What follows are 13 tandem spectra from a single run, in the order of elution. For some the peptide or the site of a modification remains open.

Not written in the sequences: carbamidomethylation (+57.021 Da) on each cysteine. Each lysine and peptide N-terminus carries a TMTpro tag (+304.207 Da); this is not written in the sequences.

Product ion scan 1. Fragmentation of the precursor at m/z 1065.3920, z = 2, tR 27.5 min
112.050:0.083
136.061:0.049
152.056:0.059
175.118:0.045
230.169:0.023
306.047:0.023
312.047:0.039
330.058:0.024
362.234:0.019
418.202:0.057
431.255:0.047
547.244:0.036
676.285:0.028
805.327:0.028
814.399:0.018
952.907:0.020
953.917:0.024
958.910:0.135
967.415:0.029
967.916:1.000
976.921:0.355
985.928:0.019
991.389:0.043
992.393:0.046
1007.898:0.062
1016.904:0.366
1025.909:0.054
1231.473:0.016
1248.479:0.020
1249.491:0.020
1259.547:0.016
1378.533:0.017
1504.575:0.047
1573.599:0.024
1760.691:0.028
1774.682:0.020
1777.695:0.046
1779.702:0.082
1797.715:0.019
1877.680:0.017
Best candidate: GS(+79.97)GS(+79.97)EQEGEEEEGGER (0.90)
Elemental formula: C70[13C]7H123N21[15N]2O43P2
Peak assignments:
175.12  y1
418.20  y4
547.24  y5
676.29  y6
805.33  y7
991.39  y9
1248.48  y11
362.23  b1
1231.47  y11-NH3
431.26  b2-H3PO4
992.39  y9 M+1
1249.49  y11 M+1

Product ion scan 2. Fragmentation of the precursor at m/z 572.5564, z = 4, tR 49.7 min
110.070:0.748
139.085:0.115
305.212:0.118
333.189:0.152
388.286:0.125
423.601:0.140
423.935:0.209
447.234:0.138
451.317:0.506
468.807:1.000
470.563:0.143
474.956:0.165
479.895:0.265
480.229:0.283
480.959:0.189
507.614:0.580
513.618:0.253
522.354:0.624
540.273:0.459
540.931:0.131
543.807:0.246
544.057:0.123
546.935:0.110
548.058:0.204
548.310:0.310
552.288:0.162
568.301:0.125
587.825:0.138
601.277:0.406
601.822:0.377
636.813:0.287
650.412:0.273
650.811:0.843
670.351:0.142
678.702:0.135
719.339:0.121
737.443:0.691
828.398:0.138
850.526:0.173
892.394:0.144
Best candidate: RTS(+79.97)TQENVHLSQAK (0.50); RTST(+79.97)QENVHLSQAK (0.30); RT(+79.97)STQENVHLSQAK (0.20)
Too few site-determining ions to place the modification firmly.
Peak assignments (top candidate):
451.32  y1
522.35  y2
650.41  y3
737.44  y4
850.53  y5
601.28  b7^2+
650.81  b8^2+
719.34  b9^2+
479.90  b9^3+
552.29  b7-H3PO4^2+
601.82  b8-H3PO4^2+
670.35  b9-H3PO4^2+
548.06  precursor-H3PO4^4+
568.30  precursor-NH3^4+
110.07  imm(H)
305.21  cleaved tag
480.23  b9^3+ M+1
548.31  precursor-H3PO4^4+ M+1

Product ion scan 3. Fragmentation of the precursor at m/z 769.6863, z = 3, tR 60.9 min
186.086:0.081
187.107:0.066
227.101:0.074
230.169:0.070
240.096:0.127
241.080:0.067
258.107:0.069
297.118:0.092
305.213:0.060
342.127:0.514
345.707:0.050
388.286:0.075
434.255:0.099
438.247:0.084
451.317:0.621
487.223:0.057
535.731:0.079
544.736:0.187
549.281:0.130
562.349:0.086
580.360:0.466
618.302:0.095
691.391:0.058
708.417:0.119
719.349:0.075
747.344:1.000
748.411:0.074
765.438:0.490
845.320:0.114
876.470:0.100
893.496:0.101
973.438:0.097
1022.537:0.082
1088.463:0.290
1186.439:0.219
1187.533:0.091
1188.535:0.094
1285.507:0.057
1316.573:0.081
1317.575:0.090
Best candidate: EDS(+79.97)EPEDVEQGQEK (0.98)
Elemental formula: C80[13C]14H150N19[15N]4O41P
Peak assignments:
451.32  y1
580.36  y2
708.42  y3
765.44  y4
893.50  y5
1022.54  y6
434.26  b1
549.28  b2
845.32  b4
1186.44  b7
1285.51  b8
562.35  y2-H2O
691.39  y3-NH3
345.71  y3-H2O^2+
748.41  y4-NH3
876.47  y5-NH3
438.25  y5-H2O^2+
618.30  b3-H3PO4
747.34  b4-H3PO4
973.44  b6-H3PO4
1088.46  b7-H3PO4
1187.53  b8-H3PO4
1316.57  b9-H3PO4
186.09  int(QG)
227.10  int(EP)
240.10  int(EQ-H2O)
258.11  int(EQ)
342.13  int(PED)
305.21  cleaved tag
1188.54  b8-H3PO4 M+1
1317.58  b9-H3PO4 M+1

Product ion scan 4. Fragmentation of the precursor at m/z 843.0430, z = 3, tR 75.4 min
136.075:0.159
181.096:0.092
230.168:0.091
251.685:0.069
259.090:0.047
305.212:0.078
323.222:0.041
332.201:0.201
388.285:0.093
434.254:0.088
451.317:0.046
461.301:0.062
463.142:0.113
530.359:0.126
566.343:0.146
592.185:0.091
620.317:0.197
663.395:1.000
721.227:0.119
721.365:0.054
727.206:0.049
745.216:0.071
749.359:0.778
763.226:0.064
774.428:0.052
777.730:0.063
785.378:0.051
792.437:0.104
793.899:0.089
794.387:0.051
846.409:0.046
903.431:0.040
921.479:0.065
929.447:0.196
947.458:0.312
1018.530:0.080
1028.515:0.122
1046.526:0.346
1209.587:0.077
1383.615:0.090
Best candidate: EGEEPTVYS(+79.97)DDEEPKD (0.99)
Elemental formula: C92[13C]14H162N19[15N]4O45P
Peak assignments:
566.34  y2
663.40  y3
332.20  y3^2+
792.44  y4
921.48  y5
434.25  b1
620.32  b3
749.36  b4
846.41  b5
947.46  b6
1046.53  b7
1209.59  b8
774.43  y4-H2O
1383.62  y9-H3PO4
929.45  b6-H2O
1028.52  b7-H2O
721.37  a4
1018.53  a7
259.09  int(EE)
530.36  int(PK)
136.08  imm(Y)
305.21  cleaved tag

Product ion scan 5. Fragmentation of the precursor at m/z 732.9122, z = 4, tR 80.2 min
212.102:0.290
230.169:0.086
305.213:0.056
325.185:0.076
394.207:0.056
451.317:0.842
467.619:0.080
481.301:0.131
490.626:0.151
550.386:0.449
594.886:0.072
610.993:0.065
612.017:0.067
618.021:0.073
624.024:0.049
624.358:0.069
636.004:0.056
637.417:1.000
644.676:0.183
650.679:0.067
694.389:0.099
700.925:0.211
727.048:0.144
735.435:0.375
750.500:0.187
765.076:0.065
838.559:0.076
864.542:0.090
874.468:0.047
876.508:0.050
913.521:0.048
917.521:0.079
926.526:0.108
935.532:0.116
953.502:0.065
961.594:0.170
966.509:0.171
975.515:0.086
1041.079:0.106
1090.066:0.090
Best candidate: TKPPRPDS(+79.97)PTTTPNISVK (0.95)
Elemental formula: C108[13C]21H218N27[15N]6O40P
Peak assignments:
451.32  y1
550.39  y2
637.42  y3
750.50  y4
864.54  y5
961.59  y6
481.30  y6^2+
838.56  b2
594.89  b5^2+
700.93  b7^2+
467.62  b7^3+
1090.07  b14^2+
727.05  b14^3+
624.36  y9-NH3^2+
735.44  b8-H3PO4^2+
874.47  b10-H2O^2+
935.53  b12-H3PO4^2+
975.52  b12-H2O^2+
1041.08  b14-H3PO4^2+
212.10  int(PN)
325.19  int(PNI)
305.21  cleaved tag

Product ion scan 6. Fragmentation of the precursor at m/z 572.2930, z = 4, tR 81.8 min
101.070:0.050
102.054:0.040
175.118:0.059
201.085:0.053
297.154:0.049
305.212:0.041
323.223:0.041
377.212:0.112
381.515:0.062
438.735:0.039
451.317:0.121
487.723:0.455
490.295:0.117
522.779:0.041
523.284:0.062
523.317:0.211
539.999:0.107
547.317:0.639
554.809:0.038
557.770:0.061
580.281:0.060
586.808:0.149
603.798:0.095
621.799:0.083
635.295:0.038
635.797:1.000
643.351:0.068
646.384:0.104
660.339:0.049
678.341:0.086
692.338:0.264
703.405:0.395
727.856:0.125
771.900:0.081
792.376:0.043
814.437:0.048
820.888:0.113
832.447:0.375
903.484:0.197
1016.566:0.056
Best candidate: RAS(+79.97)M(+15.99)QPAQIAEGVGITTR (0.95)
Elemental formula: C86[13C]7H162N27[15N]2O33PS
Peak assignments:
175.12  y1
377.21  y3
490.30  y4
547.32  y5
646.38  y6
703.41  y7
832.45  y8
903.48  y9
1016.57  y10
487.72  b5^2+
635.80  b8^2+
692.34  b9^2+
727.86  b10^2+
792.38  b11^2+
820.89  b12^2+
814.44  y8-H2O
438.74  b5-H3PO4^2+
522.78  b7-H3PO4^2+
586.81  b8-H3PO4^2+
643.35  b9-H3PO4^2+
771.90  b12-H3PO4^2+
201.09  int(AE)
297.15  int(QPA)
101.07  imm(Q)
102.05  imm(E)
305.21  cleaved tag

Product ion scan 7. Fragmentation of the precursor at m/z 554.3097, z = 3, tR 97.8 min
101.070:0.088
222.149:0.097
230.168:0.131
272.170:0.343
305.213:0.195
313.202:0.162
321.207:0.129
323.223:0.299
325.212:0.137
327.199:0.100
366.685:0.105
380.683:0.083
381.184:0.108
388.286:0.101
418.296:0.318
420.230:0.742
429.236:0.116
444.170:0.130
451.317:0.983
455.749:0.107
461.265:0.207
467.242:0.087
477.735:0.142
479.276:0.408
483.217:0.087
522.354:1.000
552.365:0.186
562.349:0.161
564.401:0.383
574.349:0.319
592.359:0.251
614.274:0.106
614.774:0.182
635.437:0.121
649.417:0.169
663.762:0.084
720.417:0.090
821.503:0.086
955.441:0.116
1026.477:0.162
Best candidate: LSS(+79.97)PADAIAK (0.60); LS(+79.97)SPADAIAK (0.10)
Too few site-determining ions to place the modification firmly.
Peak assignments (top candidate):
451.32  y1
522.35  y2
635.44  y3
821.50  y5
418.30  b1
955.44  b6
1026.48  b7
574.35  b3-H3PO4
305.21  cleaved tag

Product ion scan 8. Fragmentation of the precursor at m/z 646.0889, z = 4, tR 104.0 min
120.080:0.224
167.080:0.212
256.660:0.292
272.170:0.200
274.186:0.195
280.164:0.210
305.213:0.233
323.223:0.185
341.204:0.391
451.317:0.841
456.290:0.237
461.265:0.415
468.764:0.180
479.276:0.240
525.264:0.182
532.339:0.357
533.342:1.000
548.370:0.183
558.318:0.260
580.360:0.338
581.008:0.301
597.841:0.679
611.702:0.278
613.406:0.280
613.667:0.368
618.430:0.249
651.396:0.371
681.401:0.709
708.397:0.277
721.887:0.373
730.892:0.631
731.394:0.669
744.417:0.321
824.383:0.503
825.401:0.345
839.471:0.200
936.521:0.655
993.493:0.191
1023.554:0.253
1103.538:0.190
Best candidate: SS(+79.97)PPAPSLPPGSVSPGTPQALPR (0.35); SSPPAPS(+79.97)LPPGSVSPGTPQALPR (0.30); S(+79.97)SPPAPSLPPGSVSPGTPQALPR (0.05)
Too few site-determining ions to place the modification firmly.
Peak assignments (top candidate):
272.17  y2
456.29  y4
681.40  y6
341.20  y6^2+
839.47  y8
936.52  y9
468.76  y9^2+
1023.55  y10
730.89  y15^2+
824.38  b5
721.89  y15-H2O^2+
461.27  b2-H3PO4
558.32  b3-H3PO4
1103.54  b8-H2O
525.26  int(PPGSVS)
305.21  cleaved tag
731.39  y15^2+ M+1

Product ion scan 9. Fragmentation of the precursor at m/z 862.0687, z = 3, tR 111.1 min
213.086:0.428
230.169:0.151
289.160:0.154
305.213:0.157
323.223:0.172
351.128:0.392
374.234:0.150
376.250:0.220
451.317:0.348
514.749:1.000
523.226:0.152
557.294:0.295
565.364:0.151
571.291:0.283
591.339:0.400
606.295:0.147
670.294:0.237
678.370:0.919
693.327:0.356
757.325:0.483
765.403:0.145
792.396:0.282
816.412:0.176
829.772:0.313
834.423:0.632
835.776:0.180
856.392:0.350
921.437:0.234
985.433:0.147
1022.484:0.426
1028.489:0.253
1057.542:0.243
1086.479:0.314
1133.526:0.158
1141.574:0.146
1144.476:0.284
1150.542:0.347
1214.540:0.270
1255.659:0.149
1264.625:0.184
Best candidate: ASQSSS(+79.97)PDILQTEVSFSM(+15.99)GGR (0.95)
Elemental formula: C98[13C]7H172N27[15N]2O42PS
Peak assignments:
289.16  y3
523.23  y5
670.29  y6
757.33  y7
856.39  y8
985.43  y9
1086.48  y10
1214.54  y11
376.25  b1
591.34  b3
678.37  b4
765.40  b5
1144.48  b8
606.30  y6-CH4SO
693.33  y7-CH4SO
792.40  y8-CH4SO
921.44  y9-CH4SO
1022.48  y10-CH4SO
1150.54  y11-CH4SO
834.42  b6-H3PO4
305.21  cleaved tag

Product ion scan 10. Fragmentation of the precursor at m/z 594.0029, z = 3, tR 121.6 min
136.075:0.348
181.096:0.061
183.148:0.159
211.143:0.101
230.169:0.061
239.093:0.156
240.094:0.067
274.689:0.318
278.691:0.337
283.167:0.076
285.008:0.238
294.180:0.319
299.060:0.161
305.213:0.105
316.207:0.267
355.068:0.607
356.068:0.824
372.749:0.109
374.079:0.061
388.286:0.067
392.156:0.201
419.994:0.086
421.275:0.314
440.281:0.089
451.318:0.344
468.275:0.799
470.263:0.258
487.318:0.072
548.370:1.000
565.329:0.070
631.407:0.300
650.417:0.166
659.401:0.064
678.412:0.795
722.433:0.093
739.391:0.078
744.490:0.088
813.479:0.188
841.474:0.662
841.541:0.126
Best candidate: YPIYPLT(+79.97)PK (0.99)
Elemental formula: C71[13C]14H133N12[15N]4O22P
Peak assignments:
451.32  y1
548.37  y2
274.69  y2^2+
470.26  y5^2+
468.28  b1
565.33  b2
678.41  b3
841.47  b4
631.41  y3-H3PO4
316.21  y3-H3PO4^2+
744.49  y4-H3PO4
372.75  y4-H3PO4^2+
841.54  y5-H3PO4
421.28  y5-H3PO4^2+
440.28  a1
650.42  a3
813.48  a4
183.15  int(PI-CO)
211.14  int(PI)
392.16  int(PLT(+79.97))
136.08  imm(Y)
305.21  cleaved tag

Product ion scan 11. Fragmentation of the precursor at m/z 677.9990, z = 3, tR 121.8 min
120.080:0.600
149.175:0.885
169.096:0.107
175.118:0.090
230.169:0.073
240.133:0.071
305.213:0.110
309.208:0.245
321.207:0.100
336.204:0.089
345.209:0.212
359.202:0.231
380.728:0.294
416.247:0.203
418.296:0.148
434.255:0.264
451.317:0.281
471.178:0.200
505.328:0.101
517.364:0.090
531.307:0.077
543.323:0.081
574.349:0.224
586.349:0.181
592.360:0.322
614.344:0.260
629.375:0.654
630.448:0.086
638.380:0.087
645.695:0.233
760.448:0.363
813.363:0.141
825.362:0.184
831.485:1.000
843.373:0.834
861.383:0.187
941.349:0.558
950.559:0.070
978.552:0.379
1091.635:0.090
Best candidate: LSSPAAFLPACSS(+79.97)PSR (0.75); LSSPAAFLPACS(+79.97)SPSR (0.25)
Too few site-determining ions to place the modification firmly.
Peak assignments (top candidate):
175.12  y1
359.20  y3
941.35  y8
471.18  y8^2+
418.30  b1
505.33  b2
592.36  b3
760.45  b5
831.49  b6
978.55  b7
1091.64  b8
843.37  y8-H3PO4
574.35  b3-H2O
950.56  a7
169.10  int(PA)
240.13  int(PAA)
120.08  imm(F)
305.21  cleaved tag

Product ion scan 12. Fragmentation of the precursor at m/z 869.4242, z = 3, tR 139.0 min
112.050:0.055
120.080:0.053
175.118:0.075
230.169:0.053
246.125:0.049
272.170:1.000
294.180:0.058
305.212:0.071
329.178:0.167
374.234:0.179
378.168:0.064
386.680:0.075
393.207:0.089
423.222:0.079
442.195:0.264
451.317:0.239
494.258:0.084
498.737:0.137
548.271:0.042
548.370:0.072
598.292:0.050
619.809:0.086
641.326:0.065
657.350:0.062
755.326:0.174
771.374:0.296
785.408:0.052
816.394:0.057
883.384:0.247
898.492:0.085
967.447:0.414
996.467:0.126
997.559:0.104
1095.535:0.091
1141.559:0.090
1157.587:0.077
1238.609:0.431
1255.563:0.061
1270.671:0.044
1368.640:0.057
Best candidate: S(+79.97)PGEQLVCLPPVEAFPNDPR (0.99)
Elemental formula: C106[13C]7H178N27[15N]2O37PS
Peak assignments:
175.12  y1
272.17  y2
598.29  y5
816.39  y7
1141.56  y10
1238.61  y11
619.81  y11^2+
755.33  b4
883.38  b5
996.47  b6
1095.54  b7
1255.56  b8
1368.64  b9
657.35  b4-H3PO4
785.41  b5-H3PO4
898.49  b6-H3PO4
997.56  b7-H3PO4
1157.59  b8-H3PO4
1270.67  b9-H3PO4
294.18  int(PPV)
423.22  int(PPVE)
494.26  int(PPVEA)
641.33  int(PPVEAF)
120.08  imm(F)
305.21  cleaved tag

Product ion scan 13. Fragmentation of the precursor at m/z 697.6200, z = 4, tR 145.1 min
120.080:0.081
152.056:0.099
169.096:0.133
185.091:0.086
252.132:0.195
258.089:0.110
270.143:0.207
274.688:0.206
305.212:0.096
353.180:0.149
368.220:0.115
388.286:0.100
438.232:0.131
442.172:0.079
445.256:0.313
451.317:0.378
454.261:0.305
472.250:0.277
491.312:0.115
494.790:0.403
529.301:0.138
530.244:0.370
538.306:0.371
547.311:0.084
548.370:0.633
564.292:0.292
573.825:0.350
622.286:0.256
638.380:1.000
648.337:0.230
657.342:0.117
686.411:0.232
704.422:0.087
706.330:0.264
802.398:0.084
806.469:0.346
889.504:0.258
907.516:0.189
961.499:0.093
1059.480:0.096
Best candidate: SVFPATVSAVLPAPSPCSS(+79.97)PK (0.75); SVFPATVSAVLPAPSPCS(+79.97)SPK (0.25)
Too few site-determining ions to place the modification firmly.
Peak assignments (top candidate):
451.32  y1
548.37  y2
274.69  y2^2+
802.40  y4
1059.48  y6
530.24  y6^2+
622.29  y8^2+
706.33  y10^2+
491.31  b2
638.38  b3
806.47  b5
907.52  b6
704.42  y4-H3PO4
961.50  y6-H3PO4
657.34  y10-H3PO4^2+
889.50  b6-H2O
169.10  int(PA)
185.09  int(PS)
252.13  int(PAT-H2O)
258.09  int(PC)
270.14  int(PAT)
353.18  int(PAPS)
442.17  int(PSPC)
120.08  imm(F)
305.21  cleaved tag

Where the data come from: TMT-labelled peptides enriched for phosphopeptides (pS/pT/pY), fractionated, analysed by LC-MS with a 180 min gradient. Sample conditions: fraction: 1. enzyme=trypsin. Fragmentation was done with HCD.